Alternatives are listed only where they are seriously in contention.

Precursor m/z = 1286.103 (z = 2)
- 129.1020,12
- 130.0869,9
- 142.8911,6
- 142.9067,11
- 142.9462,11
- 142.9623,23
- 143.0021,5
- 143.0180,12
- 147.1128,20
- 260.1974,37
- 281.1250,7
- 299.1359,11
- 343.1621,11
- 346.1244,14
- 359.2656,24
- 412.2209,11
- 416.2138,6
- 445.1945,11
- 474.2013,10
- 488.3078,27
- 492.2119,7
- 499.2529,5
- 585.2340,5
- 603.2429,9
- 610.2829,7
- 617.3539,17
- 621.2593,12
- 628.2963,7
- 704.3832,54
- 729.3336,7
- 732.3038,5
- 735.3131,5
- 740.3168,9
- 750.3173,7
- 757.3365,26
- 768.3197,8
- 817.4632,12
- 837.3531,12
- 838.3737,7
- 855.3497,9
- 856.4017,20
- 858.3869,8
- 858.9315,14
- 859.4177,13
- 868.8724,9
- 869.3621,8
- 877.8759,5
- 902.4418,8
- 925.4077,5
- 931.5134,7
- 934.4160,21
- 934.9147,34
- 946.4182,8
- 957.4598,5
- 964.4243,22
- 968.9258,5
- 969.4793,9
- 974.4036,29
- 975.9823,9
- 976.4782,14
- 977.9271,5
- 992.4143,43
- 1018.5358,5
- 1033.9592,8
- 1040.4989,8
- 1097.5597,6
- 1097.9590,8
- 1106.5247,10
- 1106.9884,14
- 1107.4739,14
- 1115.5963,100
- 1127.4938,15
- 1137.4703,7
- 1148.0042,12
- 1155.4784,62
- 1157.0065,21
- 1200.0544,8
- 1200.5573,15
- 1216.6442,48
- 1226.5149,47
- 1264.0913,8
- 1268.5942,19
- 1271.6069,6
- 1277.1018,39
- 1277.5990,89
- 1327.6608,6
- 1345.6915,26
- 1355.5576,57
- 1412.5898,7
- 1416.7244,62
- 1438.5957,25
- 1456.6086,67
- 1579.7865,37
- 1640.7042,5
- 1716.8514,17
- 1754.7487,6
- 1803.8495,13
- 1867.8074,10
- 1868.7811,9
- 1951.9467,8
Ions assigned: 147.1128 (y1+ +K) | 260.1974 (y2+ +I) | 359.2656 (y3+ +V) | 488.3078 (y4+ +E) | 617.3539 (y5+ +E) | 704.3832 (y6+ +S) | 817.4632 (y7+ +I) | 931.5134 (y8+ +N) | 1018.5358 (y9+ +S) | 1115.5963 (y10+ +P) | 1216.6442 (y11+ +T) | 1345.6915 (y12+ +E) | 1416.7244 (y13+ +A) | 1579.7865 (y14+ +Y) | 1716.8514 (y15+ +H) | 858.9315 (y15++) | 1803.8495 (y16+ +S) | 902.4418 (y16++) | 975.9823 (y17++ +F) | 1040.4989 (y18++ +E) | 1200.0544 (y21++ +STM) | 492.2119 (b5+) | 621.2593 (b6+ +E) | 768.3197 (b7+ +F) | 855.3497 (b8+ +S) | 992.4143 (b9+ +H) | 1155.4784 (b10+ +Y) | 1226.5149 (b11+ +A) | 1355.5576 (b12+ +E) | 1456.6086 (b13+ +T) | 1640.7042 (b15+ +PS) | 1754.7487 (b16+ +N) | 877.8759 (b16++) | 1867.8074 (b17+ +I) | 934.4160 (b17++) | 977.9271 (b18++ +S) | 1106.9884 (b20++ +EE) | 129.1020 (y1-H2O+) | 130.0869 (y1-NH3+) | 1327.6608 (y12-H2O+) | 343.1621 (b4-H2O+) | 474.2013 (b5-H2O+) | 603.2429 (b6-H2O+) | 750.3173 (b7-H2O+) | 837.3531 (b8-H2O+) | 974.4036 (b9-H2O+) | 1137.4703 (b10-H2O+) | 1438.5957 (b13-H2O+) | 868.8724 (b16-H2O++) | 869.3621 (b16-NH3++) | 925.4077 (b17-H2O++) | 968.9258 (b18-H2O++) | 1097.9590 (b20-H2O++) | 1148.0042 (b21-NH3++) | 964.4243 (a9+) | 1277.1018 (precursor-H2O++) | 1277.5990 (precursor-NH3++) | 281.1250 (PSN-H2O internal) | 299.1359 (PSN internal) | 346.1244 (SEE internal) | 412.2209 (PSNI internal) | 445.1945 (SEEV internal) | 499.2529 (PSNIS internal) | 628.2963 (PSNISE internal) | 934.9147 (b17++ isotope) | 976.4782 (y17++ isotope) | 1200.5573 (y21++ isotope)
ID: ATSTMEFSHYAETPSNISEEVIK - near certain, 99%
Modified residues: none | Elemental formula: C111H171N27O41S | Monoisotopic mass: 2570.1846 Da | Cleavages seen: 19 of 22 | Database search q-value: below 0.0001 | Protein: Elongation factor G (fusA, F0REZ0) | Stretches of unproven order: A1-T2, S3-M5

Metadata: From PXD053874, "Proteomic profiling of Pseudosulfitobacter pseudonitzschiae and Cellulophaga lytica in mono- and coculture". The study covers Cellulophaga lytica and Pseudosulfitobacter pseudonitzschiae. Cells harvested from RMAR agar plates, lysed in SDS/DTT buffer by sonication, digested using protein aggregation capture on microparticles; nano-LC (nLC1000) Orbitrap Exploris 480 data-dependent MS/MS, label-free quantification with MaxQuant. Sample details: material: cells from agar colonies; medium: RMAR agar (1.2% agar). Protease used: trypsin. Acquisition: HCD on Orbitrap Exploris 480.